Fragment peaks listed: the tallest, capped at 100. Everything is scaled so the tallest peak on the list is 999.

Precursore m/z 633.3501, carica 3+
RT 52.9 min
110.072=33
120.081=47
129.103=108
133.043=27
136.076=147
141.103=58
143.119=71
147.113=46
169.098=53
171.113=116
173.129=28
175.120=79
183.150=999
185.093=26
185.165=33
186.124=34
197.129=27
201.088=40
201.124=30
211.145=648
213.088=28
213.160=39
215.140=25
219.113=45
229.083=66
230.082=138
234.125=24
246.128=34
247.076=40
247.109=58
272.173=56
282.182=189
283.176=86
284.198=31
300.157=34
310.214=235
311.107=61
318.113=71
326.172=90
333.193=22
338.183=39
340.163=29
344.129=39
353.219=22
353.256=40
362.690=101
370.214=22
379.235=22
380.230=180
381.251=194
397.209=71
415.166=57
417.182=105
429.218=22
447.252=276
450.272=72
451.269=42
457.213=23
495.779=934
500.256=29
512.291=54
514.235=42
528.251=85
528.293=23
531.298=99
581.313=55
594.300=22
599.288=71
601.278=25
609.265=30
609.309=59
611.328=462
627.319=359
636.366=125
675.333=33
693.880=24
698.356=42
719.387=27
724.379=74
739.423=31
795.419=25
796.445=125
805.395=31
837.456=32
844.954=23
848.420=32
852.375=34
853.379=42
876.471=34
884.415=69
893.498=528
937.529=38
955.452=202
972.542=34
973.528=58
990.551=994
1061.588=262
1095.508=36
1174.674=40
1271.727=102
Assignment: PIVAMDPIAPPGKPQNPR, probability 0.99
Modifications: none
Elemental formula: C85H140N24O23S
Precursor mass error: +2.1 ppm
Bond coverage: 14 of 17
Protein: Titin (TTN, Q8WZ42)
Protein positions: 30950-30967
Protein's organism: Homo sapiens
Precursor neutral mass: 1897.028 Da
Explained peaks: 141.103 -> int AP-CO, 143.119 -> int VA-CO, 169.098 -> int AP, 171.113 -> int VA, 175.120 -> y1+, 183.150 -> a2+, 185.093 -> int DP-CO, 185.165 -> int IV-CO, 186.124 -> int GK, 211.145 -> b2+, 213.088 -> int DP, 213.160 -> int IV, 247.076 -> int MD, 272.173 -> y2+, 282.182 -> int PIA, 283.176 -> int PGK, 284.198 -> int IVA, 310.214 -> b3+, 318.113 -> int AMD, 326.172 -> int DPI, 340.163 -> int PQN, 344.129 -> int MDP, 353.256 -> a4+, 370.214 -> y6++, 379.235 -> int PIAP, 380.230 -> int PPGK, 381.251 -> b4+, 397.209 -> int DPIA, 415.166 -> int AMDP, 417.182 -> int VAMD, 447.252 -> y8++, 457.213 -> int MDPI, 495.779 -> y9++, 512.291 -> b5+, 531.298 -> y10++, 594.300 -> y5-NH3+, 609.309 -> b6-H2O+, 611.328 -> y5+, 627.319 -> b6+, 636.366 -> y12++, 693.880 -> y13++, 739.423 -> y6+, 796.445 -> y7+, 837.456 -> b8+, 876.471 -> y8-NH3+, 893.498 -> y8+, 973.528 -> y9-NH3+, 990.551 -> y9+, 1061.588 -> y10+, 1174.674 -> y11+, 1271.727 -> y12+

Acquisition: The origin of the sample is Homo sapiens. Conditions of this sample: clinical group: histologically normal; time: adult; material: heart; extract: SDS-PAGE gel protein fractionation; method: gel fractionation, LTQ Orbitrap Elite; fraction: 01. Proteolysis was carried out with trypsin. The data were collected using HCD fragmentation.